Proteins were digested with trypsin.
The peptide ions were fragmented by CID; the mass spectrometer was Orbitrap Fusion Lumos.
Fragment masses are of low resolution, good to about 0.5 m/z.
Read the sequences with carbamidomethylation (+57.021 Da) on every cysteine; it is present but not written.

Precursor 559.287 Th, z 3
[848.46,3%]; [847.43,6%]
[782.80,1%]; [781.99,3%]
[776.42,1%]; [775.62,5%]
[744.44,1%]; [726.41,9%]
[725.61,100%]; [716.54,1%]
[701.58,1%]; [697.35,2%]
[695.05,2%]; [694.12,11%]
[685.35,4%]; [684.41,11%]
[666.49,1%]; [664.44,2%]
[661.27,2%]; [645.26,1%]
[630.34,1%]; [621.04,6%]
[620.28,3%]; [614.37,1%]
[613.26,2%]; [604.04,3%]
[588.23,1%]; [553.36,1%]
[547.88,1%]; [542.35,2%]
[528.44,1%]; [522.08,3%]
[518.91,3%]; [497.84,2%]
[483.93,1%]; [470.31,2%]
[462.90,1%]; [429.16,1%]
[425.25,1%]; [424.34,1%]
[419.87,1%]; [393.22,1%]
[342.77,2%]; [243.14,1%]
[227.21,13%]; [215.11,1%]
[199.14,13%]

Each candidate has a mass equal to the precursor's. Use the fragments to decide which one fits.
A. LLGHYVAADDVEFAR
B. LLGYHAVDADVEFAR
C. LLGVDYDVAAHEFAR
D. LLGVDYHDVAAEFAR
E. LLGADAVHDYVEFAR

Pick E, LLGADAVHDYVEFAR.

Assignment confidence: 0.99
Annotated peaks: 522.08 = y4, 518.91 = y8++, 661.27 = y11++, 725.61 = y13++, 781.99 = y14++, 227.21 = b2, 199.14 = a2